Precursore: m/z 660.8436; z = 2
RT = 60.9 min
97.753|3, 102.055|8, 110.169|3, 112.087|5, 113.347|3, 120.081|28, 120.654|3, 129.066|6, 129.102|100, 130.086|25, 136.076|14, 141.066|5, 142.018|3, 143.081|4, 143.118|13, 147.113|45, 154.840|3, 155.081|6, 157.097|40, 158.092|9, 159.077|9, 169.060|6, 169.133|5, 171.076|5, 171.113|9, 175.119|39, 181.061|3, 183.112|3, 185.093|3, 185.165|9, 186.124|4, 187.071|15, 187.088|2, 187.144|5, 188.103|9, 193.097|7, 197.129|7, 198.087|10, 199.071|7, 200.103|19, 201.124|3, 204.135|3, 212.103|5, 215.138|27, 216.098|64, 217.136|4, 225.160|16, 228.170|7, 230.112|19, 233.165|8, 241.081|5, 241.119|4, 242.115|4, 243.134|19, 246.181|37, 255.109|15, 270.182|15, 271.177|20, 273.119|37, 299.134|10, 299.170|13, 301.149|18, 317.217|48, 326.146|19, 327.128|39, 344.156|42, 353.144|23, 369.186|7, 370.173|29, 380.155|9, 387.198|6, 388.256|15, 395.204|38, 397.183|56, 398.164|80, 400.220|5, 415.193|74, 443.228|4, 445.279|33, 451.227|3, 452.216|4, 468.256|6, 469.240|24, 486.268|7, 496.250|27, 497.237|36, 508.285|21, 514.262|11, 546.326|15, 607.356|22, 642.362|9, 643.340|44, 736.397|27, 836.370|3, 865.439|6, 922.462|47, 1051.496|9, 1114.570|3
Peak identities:
102.055	imm(E)
112.087	imm(R-NH3)
129.102	a2
136.076	imm(Y)
157.097	b2
158.092	y1-NH3
175.119	y1
270.182	b3
395.204	y3
508.285	y4
607.356	y5
736.397	y6
865.439	y7
922.462	y8
1051.496	y9
Peptide: GVLEGEEVIGYR 99%
Mods: none | Formula: C58H93N15O20 | Explained intensity: 24% | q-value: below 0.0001 | Order not fixed by the main ion series: G1-V2, G10-Y11

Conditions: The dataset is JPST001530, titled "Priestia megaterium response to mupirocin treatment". The origin of the sample is Priestia megaterium NBRC 15308 = ATCC 14581. Conditions of this sample: strain: NBRC 15308 (ATCC 14581). Digestion protease: trypsin. Instrument: Q Exactive.